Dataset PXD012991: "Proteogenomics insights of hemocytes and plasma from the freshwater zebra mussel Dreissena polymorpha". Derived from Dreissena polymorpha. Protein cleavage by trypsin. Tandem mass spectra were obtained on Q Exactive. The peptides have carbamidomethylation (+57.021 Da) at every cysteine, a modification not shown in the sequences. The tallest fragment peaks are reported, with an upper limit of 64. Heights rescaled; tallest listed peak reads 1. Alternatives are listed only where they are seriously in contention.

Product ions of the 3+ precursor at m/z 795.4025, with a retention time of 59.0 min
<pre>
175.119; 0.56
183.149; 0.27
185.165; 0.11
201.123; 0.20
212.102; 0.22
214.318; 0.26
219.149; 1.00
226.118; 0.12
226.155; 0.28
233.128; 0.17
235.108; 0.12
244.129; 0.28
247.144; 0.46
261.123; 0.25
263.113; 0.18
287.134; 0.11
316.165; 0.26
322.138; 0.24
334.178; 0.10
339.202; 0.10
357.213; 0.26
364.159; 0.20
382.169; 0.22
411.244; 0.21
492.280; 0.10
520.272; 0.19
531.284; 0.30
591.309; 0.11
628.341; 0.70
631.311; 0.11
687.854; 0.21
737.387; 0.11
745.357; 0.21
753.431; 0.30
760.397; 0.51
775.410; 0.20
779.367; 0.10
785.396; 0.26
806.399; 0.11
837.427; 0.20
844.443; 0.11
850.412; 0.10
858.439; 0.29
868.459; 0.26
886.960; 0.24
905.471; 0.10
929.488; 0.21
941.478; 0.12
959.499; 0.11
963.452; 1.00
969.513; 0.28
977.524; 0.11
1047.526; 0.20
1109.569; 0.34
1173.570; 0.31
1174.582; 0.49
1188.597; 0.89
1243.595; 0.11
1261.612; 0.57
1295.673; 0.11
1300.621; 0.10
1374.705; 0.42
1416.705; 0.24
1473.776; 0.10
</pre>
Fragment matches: none made
Putative peptide: unassigned
Neutral mass: 2383.186 Da